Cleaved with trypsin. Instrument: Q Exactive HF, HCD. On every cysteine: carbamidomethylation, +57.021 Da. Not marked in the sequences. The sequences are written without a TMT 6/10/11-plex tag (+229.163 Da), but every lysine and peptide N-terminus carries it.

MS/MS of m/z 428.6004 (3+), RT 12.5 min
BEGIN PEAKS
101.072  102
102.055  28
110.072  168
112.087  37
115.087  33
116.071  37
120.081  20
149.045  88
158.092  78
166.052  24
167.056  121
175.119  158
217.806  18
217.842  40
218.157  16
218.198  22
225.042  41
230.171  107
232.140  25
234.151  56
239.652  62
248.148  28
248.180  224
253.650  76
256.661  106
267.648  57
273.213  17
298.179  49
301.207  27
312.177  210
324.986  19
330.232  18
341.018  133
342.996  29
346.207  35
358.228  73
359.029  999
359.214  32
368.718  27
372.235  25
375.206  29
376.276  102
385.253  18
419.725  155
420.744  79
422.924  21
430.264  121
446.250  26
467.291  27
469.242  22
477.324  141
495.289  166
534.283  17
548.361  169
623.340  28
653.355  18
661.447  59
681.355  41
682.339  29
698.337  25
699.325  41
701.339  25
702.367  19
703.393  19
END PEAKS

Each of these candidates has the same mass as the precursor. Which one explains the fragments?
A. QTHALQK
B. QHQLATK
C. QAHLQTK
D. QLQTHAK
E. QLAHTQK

Best fit: B
Match counts for b and y ions: 2 for A, 10 for B, 3 for C, 2 for D and 2 for E.

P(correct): 0.99
Fragment annotation: 376.28 -> y1, 477.32 -> y2, 548.36 -> y3, 661.45 -> y4, 358.23 -> b1, 495.29 -> b2, 248.15 -> b2^2, 623.34 -> b3, 312.18 -> b3^2, 368.72 -> b4^2, 446.25 -> b6-NH3^2, 330.23 -> a1, 467.29 -> a2, 422.92 -> prec-NH3^3, 101.07 -> Q immonium, 110.07 -> H immonium, 230.17 -> tag ion